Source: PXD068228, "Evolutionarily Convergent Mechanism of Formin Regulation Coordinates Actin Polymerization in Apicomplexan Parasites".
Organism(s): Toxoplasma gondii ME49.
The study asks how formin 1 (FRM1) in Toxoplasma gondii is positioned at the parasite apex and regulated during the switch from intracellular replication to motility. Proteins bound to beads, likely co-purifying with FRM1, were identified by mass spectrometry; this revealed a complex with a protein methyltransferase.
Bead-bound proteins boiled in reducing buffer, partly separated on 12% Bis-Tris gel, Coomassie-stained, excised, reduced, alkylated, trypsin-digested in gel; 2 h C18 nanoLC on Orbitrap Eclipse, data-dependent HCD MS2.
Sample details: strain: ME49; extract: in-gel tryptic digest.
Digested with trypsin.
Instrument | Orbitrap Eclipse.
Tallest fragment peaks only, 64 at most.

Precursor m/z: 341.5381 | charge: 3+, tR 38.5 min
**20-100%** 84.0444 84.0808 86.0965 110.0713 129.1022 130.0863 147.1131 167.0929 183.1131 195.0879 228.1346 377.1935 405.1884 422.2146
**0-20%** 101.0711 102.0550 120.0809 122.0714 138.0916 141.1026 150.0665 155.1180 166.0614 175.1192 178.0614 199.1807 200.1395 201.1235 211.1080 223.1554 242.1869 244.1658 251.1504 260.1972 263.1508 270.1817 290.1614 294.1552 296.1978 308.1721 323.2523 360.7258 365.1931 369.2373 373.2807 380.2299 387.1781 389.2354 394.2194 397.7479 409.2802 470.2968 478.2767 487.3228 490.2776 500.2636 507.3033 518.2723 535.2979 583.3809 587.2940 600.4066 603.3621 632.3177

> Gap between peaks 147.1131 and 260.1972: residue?
Gap: 113.0841 | Match: leucine or isoleucine (L/I) | Residue mass: 113.0841

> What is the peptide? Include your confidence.
EVGHLNLLK
Confidence in the match: 99%

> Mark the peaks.
147.1131 is y1+, 260.1972 is y2+, 373.2807 is y3+, 487.3228 is y4+, 244.1658 is y4++, 600.4066 is y5+, 369.2373 is y6++, 397.7479 is y7++, 129.1022 is y1-H2O+, 130.0863 is y1-NH3+, 242.1869 is y2-H2O+, 470.2968 is y4-NH3+, 583.3809 is y5-NH3+, 360.7258 is y6-NH3++, 389.2354 is y7-NH3++, 211.1080 is b2-H2O+, 405.1884 is b4-H2O+, 518.2723 is b5-H2O+, 632.3177 is b6-H2O+, 102.0550 is a1+, 201.1235 is a2+, 294.1552 is int(VGH), 308.1721 is int(GHL), 365.1931 is int(HLN), 422.2146 is int(GHLN), 478.2767 is int(HLNL), 84.0444 is immonium E-H2O, 84.0808 is immonium K-NH3, 86.0965 is immonium L/I, 110.0713 is immonium H